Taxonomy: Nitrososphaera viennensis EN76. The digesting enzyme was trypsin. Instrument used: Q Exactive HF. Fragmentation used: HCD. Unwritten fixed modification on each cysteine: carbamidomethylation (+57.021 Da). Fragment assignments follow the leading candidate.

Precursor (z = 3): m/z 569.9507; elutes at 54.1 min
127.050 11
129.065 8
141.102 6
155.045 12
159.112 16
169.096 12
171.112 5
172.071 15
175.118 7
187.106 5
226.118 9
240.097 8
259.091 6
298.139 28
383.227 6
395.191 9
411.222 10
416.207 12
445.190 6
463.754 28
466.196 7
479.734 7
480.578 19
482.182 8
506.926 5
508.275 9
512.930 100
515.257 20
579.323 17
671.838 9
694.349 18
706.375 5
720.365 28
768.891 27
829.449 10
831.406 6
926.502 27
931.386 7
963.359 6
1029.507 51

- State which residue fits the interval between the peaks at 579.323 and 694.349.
  Taking the difference yields 115.026, in agreement with aspartate (D), residue mass 115.027.

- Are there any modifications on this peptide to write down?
  No, none.

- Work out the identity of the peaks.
  b2-NH3 155.045
b2 172.071
y1 175.118
internal PAE 298.139
internal PPAE 395.191
internal PAEI 411.222
y7^2 416.207
y13^3 480.578
internal PPAEI 508.275
y14^3 512.930
y9^2 515.257
y5 579.323
y12^2 671.838
y6 694.349
y13^2 720.365
y14^2 768.891
y7 831.406
y9 1029.507

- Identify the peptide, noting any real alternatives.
  GNPPAEIPTHDFGSLR (0.99)